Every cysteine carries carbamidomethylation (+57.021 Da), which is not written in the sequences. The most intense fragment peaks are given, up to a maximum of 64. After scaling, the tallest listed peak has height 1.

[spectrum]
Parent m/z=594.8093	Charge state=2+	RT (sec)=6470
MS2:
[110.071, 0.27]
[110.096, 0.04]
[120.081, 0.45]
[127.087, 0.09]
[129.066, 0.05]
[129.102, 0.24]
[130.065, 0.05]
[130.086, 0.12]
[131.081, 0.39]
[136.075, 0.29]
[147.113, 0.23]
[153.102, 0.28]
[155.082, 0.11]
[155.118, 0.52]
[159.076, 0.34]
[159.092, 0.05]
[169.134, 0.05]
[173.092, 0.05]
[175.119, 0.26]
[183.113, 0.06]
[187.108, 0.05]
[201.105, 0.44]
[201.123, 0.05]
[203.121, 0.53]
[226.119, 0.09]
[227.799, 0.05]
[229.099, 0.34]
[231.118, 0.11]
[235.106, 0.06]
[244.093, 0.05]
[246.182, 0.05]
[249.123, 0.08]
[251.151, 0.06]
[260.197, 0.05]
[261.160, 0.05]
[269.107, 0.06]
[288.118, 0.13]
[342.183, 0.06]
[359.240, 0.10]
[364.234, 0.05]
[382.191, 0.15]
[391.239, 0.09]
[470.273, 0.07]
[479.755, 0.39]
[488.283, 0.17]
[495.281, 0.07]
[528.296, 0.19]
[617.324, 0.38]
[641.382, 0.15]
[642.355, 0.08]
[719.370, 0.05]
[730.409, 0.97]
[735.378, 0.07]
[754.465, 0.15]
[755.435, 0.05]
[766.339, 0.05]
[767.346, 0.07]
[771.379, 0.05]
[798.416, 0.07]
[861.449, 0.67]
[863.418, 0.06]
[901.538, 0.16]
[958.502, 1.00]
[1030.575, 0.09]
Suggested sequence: VMPMLEEALR (confidence 0.99)
Molecular formula: C51H89N13O15S2 | Calculated monoisotopic mass: 1187.6043 Da | Mass error: -0.2 ppm | Share of listed intensity explained: 40% | Source protein: Importin-4 (Ipo4, Q8VI75) | Protein's organism: Mus musculus | Neutral mass: 1187.604 Da | Residues the ladder does not order: V1-M2, A8-L9
Interpreted peaks:
- y_1, 175.119
- a_2, 203.121
- b_2, 231.118
- PML internal, 342.183
- y_3, 359.240
- y_4-H2O, 470.273
- y_8(2+), 479.755
- y_4, 488.283
- y_5, 617.324
- y_6, 730.409
- y_7, 861.449
- y_8, 958.502

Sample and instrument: The specimen is from Mus musculus. Proteolysis: trypsin. Instrument used: Orbitrap Exploris 480. Fragmentation used: HCD.